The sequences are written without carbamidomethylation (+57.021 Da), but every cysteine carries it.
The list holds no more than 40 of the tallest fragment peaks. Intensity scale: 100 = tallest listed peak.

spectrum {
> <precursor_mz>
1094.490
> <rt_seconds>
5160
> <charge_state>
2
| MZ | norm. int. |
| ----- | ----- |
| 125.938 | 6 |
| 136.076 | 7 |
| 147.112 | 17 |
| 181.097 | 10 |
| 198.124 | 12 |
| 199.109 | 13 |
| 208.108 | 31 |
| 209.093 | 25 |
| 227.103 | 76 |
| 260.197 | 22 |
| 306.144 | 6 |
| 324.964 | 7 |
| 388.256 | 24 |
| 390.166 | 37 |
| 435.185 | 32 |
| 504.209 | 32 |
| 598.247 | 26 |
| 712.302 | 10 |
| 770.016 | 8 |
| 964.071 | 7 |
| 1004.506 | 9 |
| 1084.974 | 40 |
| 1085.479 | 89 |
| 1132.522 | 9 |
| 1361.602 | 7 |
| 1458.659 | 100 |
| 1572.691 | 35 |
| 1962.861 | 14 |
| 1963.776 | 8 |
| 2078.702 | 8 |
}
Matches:
* QPPEYNPNDEEEEEVQLK via the M+1 peak [85%]
Modifications: none
Monoisotopic mass: 2185.9651 Da
Share of listed intensity explained: 90%
Cleavages seen: 7 of 17
Protein match: Histone-lysine N-methyltransferase 2A (KMT2A, Q03164)
Location: 3787-3804
Taxon: Homo sapiens
Neutral mass: 2186.965 Da (M+1 peak)
Interpreted peaks: Imm-Y at 136.076 | y1 at 147.112 | a2 at 198.124 | internal-PE-CO at 199.109 | b2-H2O at 208.108 | b2-NH3 at 209.093 | internal-PE at 227.103 | y2 at 260.197 | b3-NH3 at 306.144 | y3 at 388.256 | internal-PEY at 390.166 | b4-NH3 at 435.185 | internal-PEYN at 504.209 | b5-NH3 at 598.247 | b6-NH3 at 712.302 | prec-H2O²⁺ at 1084.974 | prec-NH3²⁺ at 1085.479 | y9 at 1132.522 | y11 at 1361.602 | y12 at 1458.659 | y13 at 1572.691

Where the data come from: Sample from Homo sapiens. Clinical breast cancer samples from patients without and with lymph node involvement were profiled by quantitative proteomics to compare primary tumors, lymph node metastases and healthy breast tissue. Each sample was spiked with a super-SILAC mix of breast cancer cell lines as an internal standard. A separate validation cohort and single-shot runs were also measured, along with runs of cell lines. Experimental condition: strain: MCF7; material: cell line. The proteins had been digested by trypsin. Fragmentation used: HCD.